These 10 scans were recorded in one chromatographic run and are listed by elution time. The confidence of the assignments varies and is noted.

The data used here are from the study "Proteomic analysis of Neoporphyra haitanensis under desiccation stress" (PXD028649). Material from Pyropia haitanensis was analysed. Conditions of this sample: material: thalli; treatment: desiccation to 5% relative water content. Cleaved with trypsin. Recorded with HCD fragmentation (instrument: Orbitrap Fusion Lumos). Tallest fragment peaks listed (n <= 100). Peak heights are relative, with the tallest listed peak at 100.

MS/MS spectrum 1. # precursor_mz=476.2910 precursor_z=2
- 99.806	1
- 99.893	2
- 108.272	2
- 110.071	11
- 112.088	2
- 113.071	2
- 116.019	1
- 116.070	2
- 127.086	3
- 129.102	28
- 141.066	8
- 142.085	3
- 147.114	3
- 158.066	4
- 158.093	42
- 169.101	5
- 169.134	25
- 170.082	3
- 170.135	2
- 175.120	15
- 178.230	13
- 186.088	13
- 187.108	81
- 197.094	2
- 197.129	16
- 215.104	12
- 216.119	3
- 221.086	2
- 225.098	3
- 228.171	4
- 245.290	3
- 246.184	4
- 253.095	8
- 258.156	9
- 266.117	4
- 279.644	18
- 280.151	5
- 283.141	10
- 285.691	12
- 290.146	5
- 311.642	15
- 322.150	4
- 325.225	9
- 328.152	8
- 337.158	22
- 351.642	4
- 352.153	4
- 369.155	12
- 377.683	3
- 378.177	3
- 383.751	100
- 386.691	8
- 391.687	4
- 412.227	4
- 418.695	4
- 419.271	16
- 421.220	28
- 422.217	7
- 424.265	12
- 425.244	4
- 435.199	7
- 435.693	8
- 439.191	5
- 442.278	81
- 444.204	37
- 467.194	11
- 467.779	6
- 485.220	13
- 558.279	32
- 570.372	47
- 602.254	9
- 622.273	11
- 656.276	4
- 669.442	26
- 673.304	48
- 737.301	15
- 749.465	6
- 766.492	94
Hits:
- NAPVKPLGR (0.95)
Monoisotopic mass: 950.5661 Da
Precursor error: +1.4 ppm
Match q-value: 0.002
From protein: Uncharacterized protein (I4F81_004269, A0ACC3BVN8)
Precursor neutral mass: 950.567 Da
Assignments:
- 175.120: y1
- 442.278: y4
- 570.372: y5
- 285.691: y5++
- 669.442: y6
- 766.492: y7
- 383.751: y7++
- 419.271: y8++
- 186.088: b2
- 283.141: b3
- 424.265: y4-H2O
- 749.465: y7-NH3
- 266.117: b3-NH3
- 158.093: a2
- 467.779: prec-NH3++
- 169.134: internal-PV-CO
- 197.129: internal-PV
- 228.171: internal-VK
- 325.225: internal-PVK
- 112.088: Imm-R-NH3
- 170.135: internal-PV-CO iso1

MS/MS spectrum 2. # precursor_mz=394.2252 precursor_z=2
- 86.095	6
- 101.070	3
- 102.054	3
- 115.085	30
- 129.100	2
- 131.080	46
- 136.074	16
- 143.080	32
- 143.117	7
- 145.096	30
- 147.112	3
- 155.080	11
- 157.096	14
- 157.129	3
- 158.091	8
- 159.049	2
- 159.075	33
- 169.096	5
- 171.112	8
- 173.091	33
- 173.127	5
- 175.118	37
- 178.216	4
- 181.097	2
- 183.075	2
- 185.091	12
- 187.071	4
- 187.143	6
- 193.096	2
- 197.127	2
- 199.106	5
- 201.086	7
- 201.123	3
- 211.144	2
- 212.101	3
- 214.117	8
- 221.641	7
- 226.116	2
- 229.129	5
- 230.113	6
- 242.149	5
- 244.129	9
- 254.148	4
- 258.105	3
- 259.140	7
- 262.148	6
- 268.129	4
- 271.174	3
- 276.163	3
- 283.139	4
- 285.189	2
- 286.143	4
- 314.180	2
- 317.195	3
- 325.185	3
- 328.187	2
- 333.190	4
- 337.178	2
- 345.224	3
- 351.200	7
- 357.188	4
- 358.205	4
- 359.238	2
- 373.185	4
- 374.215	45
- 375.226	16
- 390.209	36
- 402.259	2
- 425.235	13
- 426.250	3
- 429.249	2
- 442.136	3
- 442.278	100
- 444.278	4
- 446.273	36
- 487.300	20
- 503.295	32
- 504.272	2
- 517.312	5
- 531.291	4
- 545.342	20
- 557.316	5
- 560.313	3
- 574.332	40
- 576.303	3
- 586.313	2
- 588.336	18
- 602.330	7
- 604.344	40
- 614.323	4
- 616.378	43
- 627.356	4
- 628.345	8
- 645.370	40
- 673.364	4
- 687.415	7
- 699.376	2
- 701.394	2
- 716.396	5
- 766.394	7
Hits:
- AAASLGAAR (0.98)
Monoisotopic mass: 786.4348 Da
Precursor error: +1.3 ppm
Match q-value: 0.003
From protein: C-phycocyanin alpha chain (cpcA, Q1XDA9)
Precursor neutral mass: 786.436 Da
Assignments:
- 175.118: y1
- 317.195: y3
- 374.215: y4
- 487.300: y5
- 574.332: y6
- 645.370: y7
- 716.396: y8
- 143.080: b2
- 214.117: b3
- 158.091: y1-NH3
- 229.129: y2-NH3
- 357.188: y4-NH3
- 627.356: y7-H2O
- 628.345: y7-NH3
- 314.180: y7-H2O++
- 699.376: y8-NH3
- 283.139: b4-H2O
- 115.085: a2
- 212.101: internal-AAS-H2O
- 230.113: internal-AAS
- 242.149: internal-LGA
- 86.095: Imm-L/I

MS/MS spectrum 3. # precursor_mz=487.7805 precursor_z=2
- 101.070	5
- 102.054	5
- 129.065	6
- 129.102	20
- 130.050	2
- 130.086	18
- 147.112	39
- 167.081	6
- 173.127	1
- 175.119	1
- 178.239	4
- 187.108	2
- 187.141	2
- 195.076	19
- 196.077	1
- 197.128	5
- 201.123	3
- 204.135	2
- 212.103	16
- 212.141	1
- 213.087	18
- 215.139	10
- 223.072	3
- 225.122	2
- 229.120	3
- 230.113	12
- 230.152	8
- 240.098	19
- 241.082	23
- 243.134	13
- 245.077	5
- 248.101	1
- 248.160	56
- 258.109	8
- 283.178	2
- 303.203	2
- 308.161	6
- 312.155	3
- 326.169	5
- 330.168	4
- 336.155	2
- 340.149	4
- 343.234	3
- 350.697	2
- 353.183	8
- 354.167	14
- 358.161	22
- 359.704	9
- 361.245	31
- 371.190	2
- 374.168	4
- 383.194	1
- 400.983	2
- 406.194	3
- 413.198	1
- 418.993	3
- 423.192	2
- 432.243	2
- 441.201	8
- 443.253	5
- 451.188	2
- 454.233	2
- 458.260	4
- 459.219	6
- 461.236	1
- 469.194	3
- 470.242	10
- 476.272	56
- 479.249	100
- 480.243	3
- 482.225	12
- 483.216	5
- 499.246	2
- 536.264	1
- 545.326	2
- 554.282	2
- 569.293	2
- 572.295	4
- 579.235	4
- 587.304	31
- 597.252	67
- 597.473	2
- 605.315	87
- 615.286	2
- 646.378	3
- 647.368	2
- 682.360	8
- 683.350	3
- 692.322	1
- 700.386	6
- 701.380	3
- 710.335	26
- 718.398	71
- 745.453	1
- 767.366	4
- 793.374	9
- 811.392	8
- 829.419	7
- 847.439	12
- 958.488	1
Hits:
- AGTVTIEVGK (0.80)
- AGTVTLDVAK (0.05)
Precursor neutral mass: 973.546 Da
Assignments, assuming the first:
- 147.112: y1
- 204.135: y2
- 303.203: y3
- 432.243: y4
- 545.326: y5
- 646.378: y6
- 745.453: y7
- 129.065: b2
- 230.113: b3
- 129.102: y1-H2O
- 130.086: y1-NH3
- 187.108: y2-NH3
- 443.253: y9-H2O++
- 212.103: b3-H2O
- 101.070: a2
- 102.054: Imm-E

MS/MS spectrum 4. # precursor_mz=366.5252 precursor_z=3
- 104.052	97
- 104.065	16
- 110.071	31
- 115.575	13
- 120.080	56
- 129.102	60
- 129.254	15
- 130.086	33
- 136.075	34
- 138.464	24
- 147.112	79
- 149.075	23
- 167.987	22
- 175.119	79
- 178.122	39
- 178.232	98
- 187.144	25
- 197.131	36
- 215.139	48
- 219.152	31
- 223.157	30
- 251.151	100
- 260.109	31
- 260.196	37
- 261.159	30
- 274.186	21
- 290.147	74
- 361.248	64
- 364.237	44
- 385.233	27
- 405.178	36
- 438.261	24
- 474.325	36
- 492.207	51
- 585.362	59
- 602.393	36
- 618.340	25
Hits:
- LHIELSDDR (0.90)
Monoisotopic mass: 1096.5513 Da
Precursor error: +2.3 ppm
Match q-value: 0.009
Precursor neutral mass: 1096.554 Da
Assignments:
- 175.119: y1
- 290.147: y2
- 405.178: y3
- 492.207: y4
- 251.151: b2
- 364.237: b3
- 223.157: a2
- 110.071: Imm-H

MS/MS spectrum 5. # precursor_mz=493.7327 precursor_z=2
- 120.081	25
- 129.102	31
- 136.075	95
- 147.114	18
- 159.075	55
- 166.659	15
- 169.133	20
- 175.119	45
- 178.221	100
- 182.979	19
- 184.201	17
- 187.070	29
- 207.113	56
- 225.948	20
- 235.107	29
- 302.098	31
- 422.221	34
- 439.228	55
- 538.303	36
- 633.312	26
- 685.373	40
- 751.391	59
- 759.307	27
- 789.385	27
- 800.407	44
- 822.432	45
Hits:
- DADFVTYR (0.90)
Monoisotopic mass: 985.4505 Da
Precursor error: +0.3 ppm
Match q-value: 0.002
From protein: Uncharacterized protein (I4F81_007342, A0ACC3C488)
Precursor neutral mass: 985.451 Da
Assignments:
- 175.119: y1
- 439.228: y3
- 538.303: y4
- 685.373: y5
- 800.407: y6
- 187.070: b2
- 302.098: b3
- 159.075: a2
- 120.081: Imm-F
- 136.075: Imm-Y

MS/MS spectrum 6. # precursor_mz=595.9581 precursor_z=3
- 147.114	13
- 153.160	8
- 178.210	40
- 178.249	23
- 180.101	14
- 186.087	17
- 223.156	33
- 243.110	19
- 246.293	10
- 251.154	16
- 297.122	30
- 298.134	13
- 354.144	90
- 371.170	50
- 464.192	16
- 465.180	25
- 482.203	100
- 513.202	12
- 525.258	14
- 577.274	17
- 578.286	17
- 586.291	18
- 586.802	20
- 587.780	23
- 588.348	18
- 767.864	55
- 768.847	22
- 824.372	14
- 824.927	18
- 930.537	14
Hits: unassigned
Precursor neutral mass: 1784.852 Da

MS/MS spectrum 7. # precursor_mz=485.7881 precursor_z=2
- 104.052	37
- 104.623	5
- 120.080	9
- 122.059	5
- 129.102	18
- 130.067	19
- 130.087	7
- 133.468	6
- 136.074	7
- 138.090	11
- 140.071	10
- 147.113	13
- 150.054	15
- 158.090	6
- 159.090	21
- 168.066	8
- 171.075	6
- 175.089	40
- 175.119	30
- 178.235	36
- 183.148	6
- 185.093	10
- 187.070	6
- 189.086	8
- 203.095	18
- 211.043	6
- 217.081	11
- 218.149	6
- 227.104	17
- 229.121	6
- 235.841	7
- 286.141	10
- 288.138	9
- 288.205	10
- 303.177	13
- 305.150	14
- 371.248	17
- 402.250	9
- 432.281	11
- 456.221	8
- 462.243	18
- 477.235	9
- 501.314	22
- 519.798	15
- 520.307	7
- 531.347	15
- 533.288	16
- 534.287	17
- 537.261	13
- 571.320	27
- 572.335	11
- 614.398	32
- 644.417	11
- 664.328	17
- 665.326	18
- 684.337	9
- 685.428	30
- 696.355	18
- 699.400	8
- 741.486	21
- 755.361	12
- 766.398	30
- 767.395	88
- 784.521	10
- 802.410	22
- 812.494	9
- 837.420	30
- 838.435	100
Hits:
- ADVALVVGAR (0.90)
Monoisotopic mass: 969.5607 Da
Precursor error: +0.9 ppm
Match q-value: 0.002
From protein: Uncharacterized protein (I4F81_011330, A0ACC3CG96)
Precursor neutral mass: 969.562 Da
Assignments:
- 175.119: y1
- 303.177: y3
- 402.250: y4
- 501.314: y5
- 614.398: y6
- 685.428: y7
- 187.070: b2
- 286.141: b3
- 158.090: y1-NH3

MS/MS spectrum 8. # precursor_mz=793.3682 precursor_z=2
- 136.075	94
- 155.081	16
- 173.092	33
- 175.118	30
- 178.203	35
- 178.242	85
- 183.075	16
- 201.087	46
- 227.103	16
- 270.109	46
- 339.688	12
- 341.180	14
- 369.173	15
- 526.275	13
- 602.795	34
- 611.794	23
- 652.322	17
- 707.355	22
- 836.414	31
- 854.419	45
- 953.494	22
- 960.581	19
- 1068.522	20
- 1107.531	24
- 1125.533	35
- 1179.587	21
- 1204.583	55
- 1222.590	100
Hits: not identified
Precursor neutral mass: 1584.722 Da

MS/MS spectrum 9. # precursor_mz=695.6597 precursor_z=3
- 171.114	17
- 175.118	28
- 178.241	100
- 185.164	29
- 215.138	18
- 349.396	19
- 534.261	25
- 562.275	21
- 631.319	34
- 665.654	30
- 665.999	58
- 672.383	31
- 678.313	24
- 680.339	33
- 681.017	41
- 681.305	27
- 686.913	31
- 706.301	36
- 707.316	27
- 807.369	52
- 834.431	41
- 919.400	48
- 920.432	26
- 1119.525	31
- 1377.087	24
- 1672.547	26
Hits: no reliable match
Precursor neutral mass: 2083.957 Da

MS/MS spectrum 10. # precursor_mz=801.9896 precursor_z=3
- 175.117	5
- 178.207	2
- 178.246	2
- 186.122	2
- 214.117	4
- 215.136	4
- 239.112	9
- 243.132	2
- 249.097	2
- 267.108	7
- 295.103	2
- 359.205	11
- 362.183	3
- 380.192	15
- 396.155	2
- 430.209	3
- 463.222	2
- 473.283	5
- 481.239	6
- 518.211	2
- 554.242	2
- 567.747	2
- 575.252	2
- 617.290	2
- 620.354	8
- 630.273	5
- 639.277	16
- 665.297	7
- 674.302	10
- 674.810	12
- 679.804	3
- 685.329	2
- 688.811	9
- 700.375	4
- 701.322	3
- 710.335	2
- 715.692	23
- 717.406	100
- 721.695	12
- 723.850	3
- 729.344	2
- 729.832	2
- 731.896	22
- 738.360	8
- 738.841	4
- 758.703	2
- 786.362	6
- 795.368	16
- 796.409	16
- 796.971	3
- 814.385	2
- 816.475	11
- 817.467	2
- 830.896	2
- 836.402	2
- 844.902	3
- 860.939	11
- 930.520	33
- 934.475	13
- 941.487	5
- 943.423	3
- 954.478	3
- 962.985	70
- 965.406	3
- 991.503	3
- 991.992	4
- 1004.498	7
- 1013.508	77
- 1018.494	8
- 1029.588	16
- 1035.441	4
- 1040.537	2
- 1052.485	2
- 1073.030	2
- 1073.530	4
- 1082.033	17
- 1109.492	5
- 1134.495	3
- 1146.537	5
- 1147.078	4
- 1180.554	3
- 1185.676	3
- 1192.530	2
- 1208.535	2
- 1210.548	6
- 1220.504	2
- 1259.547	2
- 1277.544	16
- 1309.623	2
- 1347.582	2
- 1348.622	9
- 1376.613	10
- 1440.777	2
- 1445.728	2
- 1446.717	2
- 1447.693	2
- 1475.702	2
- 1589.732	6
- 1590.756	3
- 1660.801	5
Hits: unknown
Precursor neutral mass: 2402.947 Da